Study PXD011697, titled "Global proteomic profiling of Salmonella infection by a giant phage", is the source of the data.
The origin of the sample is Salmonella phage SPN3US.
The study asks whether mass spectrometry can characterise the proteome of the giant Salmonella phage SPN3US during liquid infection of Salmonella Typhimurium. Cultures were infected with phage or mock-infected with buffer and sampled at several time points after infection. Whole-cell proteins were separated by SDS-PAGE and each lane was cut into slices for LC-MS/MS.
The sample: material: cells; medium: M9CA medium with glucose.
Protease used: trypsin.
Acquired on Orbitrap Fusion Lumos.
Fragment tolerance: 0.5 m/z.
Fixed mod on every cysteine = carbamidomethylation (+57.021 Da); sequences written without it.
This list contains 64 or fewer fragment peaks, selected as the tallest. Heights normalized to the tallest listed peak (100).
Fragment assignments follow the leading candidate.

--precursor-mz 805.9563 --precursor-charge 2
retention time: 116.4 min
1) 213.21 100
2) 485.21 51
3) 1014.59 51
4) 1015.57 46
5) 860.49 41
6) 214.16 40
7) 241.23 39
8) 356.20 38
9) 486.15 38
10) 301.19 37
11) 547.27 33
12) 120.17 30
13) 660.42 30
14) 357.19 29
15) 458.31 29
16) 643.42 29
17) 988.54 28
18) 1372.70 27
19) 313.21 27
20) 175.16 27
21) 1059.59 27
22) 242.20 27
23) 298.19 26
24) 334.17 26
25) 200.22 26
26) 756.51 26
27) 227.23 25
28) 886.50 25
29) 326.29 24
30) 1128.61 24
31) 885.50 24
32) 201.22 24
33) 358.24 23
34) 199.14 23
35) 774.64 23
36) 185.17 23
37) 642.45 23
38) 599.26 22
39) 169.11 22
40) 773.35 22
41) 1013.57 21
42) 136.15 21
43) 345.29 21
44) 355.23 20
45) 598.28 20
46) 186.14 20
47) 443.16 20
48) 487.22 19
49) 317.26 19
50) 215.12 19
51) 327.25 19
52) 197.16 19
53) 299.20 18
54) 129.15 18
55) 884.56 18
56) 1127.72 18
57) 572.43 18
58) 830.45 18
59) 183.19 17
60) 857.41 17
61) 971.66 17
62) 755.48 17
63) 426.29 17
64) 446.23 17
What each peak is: a2 (213.21) | b4 (485.21) | b2 (241.23) | b3 (356.20) | y4 (458.31) | y1 (175.16) | y6 (642.45) | y9 (1013.57) | y3 (345.29) | b5 (598.28) | y8 (884.56) | y7 (755.48)
Suggested sequence: [Delta:H(2)C(2)]-TLDELEELAILAVR
Match probability: 0.90
Calculated mass: 1609.8927 Da
Precursor error: +3.3 ppm
Explained intensity: 24%
Bond coverage: 10 of 13
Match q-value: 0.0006